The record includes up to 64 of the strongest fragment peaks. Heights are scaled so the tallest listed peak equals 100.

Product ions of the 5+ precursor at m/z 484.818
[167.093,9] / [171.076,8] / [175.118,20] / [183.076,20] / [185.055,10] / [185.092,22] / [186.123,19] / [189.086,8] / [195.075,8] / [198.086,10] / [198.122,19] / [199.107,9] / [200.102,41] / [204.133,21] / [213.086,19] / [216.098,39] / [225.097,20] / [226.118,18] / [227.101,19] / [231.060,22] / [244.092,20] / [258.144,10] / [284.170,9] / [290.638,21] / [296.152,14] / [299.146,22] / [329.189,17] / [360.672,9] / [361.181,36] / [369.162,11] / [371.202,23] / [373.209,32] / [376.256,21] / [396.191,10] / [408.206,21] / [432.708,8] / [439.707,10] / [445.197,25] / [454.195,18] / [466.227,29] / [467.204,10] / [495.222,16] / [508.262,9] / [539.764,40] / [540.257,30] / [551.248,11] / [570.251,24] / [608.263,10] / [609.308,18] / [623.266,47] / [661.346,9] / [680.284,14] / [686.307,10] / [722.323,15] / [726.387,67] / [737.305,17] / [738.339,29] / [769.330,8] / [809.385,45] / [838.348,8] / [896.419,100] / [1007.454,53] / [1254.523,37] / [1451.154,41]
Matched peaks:
mz,ion
284.17,y(2)
371.20,y(3)
508.26,y(4)
609.31,y(5)
738.34,y(6)
809.39,y(7)
896.42,y(8)
570.25,y(10) 2+
1254.52,y(11)
186.12,b(2)
445.20,b(4)
608.26,b(5)
737.31,b(6)
369.16,b(6) 2+
838.35,b(7)
296.15,y(5)-H2O 2+
360.67,y(6)-H2O 2+
396.19,y(7)-H2O 2+
439.71,y(8)-H2O 2+
1007.45,y(9)-NH3
171.08,b(3)-NH3 2+
454.20,b(8)-H2O 2+
Peptide: GKD[Carbamidomethyl]SYETSQLDDQSAETHSHK
Certainty: 25%
Could also be: [Carbamidomethyl]-GKDSYETSQLDDQSAETHSHK 25%; GK[Carbamidomethyl]DSYETSQLDDQSAETHSHK 20%
The fragments leave the site open.
Measured neutral mass: 2419.054 Da

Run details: The sample is from Homo sapiens. Enzyme used for proteolysis: trypsin. The mass spectrometer used for acquisition was Q Exactive. Peaks come from MaxQuant's processed lists, in which most multiply charged fragments are given as 1+.